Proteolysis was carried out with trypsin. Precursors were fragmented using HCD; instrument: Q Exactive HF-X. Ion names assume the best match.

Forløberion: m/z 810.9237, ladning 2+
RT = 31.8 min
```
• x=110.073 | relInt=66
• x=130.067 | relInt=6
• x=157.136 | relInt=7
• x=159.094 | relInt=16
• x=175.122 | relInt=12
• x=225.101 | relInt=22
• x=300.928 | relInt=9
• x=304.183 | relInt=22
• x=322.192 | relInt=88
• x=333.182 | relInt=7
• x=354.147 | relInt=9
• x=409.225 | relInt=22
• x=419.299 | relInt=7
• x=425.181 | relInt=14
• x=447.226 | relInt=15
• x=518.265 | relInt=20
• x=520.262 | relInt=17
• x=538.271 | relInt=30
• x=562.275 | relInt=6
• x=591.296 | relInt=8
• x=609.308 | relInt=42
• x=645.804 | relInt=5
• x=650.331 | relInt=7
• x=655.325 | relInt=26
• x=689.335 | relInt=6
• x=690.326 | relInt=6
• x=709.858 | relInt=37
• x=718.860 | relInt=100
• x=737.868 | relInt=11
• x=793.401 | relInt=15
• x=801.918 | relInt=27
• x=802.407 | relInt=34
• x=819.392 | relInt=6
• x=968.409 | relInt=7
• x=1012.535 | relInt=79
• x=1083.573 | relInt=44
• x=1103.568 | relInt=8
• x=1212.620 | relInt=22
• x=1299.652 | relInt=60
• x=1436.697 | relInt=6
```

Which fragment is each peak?
718.860 y13²⁺, 322.192 b3, 1012.535 y9, 110.073 immonium H, 1299.652 y12, 1083.573 y10, 609.308 b6, 709.858 y13-H2O²⁺, 802.407 prec-NH3²⁺, 538.271 b5, 801.918 prec-H2O²⁺, 655.325 y6, 1212.620 y11, 225.101 int. HS, 304.183 b3-H2O, 409.225 b4, 518.265 y5, 520.262 b5-H2O, 447.226 y4, 425.181 int. HSEA, 737.868 b14²⁺, 354.147 int. HSE, 591.296 b6-H2O, 333.182 y3, 157.136 a2, 650.331 y12²⁺

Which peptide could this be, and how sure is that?
1. AIHSEAPIFHANGEK (99%)

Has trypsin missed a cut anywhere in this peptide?
Count: 0.

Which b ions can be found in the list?
b3, b4, b5, b6 and b14.